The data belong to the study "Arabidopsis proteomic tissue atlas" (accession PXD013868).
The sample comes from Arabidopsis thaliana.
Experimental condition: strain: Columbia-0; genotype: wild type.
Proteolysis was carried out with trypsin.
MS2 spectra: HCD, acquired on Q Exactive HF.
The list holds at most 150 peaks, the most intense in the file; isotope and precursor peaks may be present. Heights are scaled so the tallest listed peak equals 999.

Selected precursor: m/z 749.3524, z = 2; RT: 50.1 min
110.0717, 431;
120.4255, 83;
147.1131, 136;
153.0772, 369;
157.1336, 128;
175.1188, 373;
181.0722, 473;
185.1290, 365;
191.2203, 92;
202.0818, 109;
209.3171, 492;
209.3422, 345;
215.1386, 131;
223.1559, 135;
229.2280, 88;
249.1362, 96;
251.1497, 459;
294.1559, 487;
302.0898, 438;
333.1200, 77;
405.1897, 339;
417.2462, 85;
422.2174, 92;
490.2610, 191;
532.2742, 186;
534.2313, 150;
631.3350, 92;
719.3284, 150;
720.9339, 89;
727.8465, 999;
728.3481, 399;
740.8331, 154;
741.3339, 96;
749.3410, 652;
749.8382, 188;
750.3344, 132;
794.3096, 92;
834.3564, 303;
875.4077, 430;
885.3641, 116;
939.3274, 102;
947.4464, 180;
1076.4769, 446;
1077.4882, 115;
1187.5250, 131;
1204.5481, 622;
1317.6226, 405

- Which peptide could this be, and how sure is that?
  - (+43.01)-HLQEIDNDESVR [85%]

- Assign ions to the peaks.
  175.1188 y1; 490.2610 y4; 719.3284 y6; 834.3564 y7; 947.4464 y8; 1076.4769 y9; 1204.5481 y10; 1317.6226 y11; 181.0722 b1; 294.1559 b2; 422.2174 b3; 1187.5250 y10-NH3; 405.1897 b3-NH3; 534.2313 b4-NH3; 875.4077 b7-H2O; 153.0772 a1; 740.8331 parent-NH3²⁺; 110.0717 imm(H); 741.3339 parent-NH3²⁺ iso1; 1077.4882 y9 iso1

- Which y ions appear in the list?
  y1, y4, y6, y7, y8, y9, y10 and y11.

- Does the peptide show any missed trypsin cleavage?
  Missed sites: 0.

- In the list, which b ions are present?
  b1, b2 and b3.

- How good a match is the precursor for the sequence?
  +3.1 ppm, based on a calculated m/z of 749.3501.